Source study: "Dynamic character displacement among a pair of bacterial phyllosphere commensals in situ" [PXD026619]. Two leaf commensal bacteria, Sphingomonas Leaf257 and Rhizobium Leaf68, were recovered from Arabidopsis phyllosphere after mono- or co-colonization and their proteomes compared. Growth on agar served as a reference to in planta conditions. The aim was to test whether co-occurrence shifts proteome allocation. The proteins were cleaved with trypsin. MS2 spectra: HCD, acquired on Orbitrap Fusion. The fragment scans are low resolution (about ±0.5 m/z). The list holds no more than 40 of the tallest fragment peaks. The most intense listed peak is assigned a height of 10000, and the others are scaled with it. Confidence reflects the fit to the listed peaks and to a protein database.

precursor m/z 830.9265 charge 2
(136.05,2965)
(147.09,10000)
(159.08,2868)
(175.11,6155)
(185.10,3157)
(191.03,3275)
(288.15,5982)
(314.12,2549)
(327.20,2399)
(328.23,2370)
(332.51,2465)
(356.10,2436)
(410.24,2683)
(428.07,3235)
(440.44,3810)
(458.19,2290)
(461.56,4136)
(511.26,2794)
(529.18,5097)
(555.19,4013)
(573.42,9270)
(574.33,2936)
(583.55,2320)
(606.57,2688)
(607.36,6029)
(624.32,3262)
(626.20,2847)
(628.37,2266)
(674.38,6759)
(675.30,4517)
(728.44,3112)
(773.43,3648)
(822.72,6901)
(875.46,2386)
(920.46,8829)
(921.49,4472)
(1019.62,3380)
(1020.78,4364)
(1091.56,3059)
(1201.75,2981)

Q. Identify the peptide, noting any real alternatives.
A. TPDNTLVFVTPEEAK
Estimated confidence: high, 99%

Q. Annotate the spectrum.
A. 147.09 y1, 573.42 y5, 920.46 y8, 674.38 y6, 529.18 b5, 921.49 y8 isotope, 773.43 y7, 1019.62 y9, 624.32 b6-H2O, 428.07 b4, 574.33 y5 isotope, 511.26 b5-H2O, 410.24 b4-H2O, 314.12 b3, 458.19 y4-H2O

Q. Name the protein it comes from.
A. Nitronate monooxygenase (HKX05_04085, A0A7Y7QV36, Sphingomonas sanguinis), residues 361 to 375 (shared; other genes: 2).

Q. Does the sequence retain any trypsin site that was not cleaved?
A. No missed cleavages.

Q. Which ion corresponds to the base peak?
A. For m/z 147.09, the assignment is y1: the last residue (K), charge 1+.